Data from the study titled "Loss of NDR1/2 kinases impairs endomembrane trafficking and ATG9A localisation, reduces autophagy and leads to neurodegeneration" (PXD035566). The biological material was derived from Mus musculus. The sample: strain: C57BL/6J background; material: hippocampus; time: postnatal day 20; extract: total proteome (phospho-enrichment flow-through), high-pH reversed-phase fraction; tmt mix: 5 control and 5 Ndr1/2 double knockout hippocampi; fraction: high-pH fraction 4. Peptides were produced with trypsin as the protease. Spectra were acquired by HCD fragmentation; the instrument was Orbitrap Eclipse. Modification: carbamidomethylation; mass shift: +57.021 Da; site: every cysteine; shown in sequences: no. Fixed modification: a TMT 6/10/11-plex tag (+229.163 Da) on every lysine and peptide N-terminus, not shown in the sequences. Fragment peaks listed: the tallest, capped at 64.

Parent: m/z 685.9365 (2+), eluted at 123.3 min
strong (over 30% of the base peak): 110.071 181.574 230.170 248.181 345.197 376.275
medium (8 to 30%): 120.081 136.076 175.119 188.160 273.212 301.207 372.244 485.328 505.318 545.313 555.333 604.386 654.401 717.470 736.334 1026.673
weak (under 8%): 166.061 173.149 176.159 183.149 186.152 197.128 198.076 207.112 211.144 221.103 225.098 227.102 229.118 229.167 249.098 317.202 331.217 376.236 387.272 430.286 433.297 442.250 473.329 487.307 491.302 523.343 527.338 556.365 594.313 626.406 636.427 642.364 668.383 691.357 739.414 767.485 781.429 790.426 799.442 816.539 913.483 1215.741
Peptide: DPLVLLDK (secure)
Modified residues: only the fixed ones
Theoretical neutral mass: 1369.8586 Da
Precursor mass error: -0.1 ppm
Explained intensity: 38%
From protein: Reticulon-3 (Rtn3, Q9ES97)
Residues whose order the peaks leave open: none
Matched peaks:
y1: 376.275
y2: 491.302
y3: 604.386
y4: 717.470
y5: 816.539
y7: 1026.673
b1: 345.197
b2: 442.250
b3: 555.333
b4: 654.401
b5: 767.485
a1: 317.202
a3: 527.338
a4: 626.406
tag ion: 230.170